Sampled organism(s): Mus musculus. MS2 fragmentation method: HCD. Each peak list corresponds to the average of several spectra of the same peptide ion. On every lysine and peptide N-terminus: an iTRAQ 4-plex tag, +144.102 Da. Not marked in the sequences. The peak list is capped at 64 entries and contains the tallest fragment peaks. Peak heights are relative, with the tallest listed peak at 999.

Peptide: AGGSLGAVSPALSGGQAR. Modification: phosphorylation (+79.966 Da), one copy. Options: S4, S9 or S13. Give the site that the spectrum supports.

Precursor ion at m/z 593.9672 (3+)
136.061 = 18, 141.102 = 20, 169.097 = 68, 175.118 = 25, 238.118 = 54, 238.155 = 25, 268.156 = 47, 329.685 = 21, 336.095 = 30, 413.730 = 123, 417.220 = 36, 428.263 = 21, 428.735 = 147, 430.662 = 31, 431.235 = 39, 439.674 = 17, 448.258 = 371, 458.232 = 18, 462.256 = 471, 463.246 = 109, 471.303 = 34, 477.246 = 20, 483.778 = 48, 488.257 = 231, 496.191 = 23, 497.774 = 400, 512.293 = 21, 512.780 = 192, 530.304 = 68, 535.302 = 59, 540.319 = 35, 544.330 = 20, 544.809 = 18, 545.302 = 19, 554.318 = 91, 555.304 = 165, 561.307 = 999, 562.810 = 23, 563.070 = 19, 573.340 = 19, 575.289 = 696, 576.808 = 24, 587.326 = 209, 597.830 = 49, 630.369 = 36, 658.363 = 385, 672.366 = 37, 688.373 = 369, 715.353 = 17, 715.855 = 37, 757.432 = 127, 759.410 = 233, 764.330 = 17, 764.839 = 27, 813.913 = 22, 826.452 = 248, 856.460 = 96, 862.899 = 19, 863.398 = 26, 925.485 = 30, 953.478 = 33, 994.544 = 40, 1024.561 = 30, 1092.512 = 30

AGGSLGAVS[Phospho]PALSGGQAR, with S9 as the site. Compatible with y6+ at 575.289, y7+ at 688.373 and y8+ at 759.410: S9. Not compatible: S13. Placement on S9 fits b6+ at 587.326, b7+ at 658.363 and b8+ at 757.432; placement on S4 does not.

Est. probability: 99%
What each peak is: 175.118 = y1+; 431.235 = y4+; 488.257 = y5+; 575.289 = y6+; 688.373 = y7+; 759.410 = y8+; 856.460 = y9+; 428.735 = y9++; 417.220 = b4+; 530.304 = b5+; 587.326 = b6+; 658.363 = b7+; 757.432 = b8+; 1092.512 = b11+; 925.485 = y10-H3PO4+; 463.246 = y10-H3PO4++; 1024.561 = y11-H3PO4+; 512.780 = y11-H3PO4++; 576.808 = y13-H3PO4++; 512.293 = b5-H2O+; 826.452 = b9-H3PO4+; 994.544 = b11-H3PO4+; 630.369 = a7+; 561.307 = precursor-H3PO4+++; 141.102 = internal PA-CO; 169.097 = internal PA; 336.095 = internal S[Phospho]PA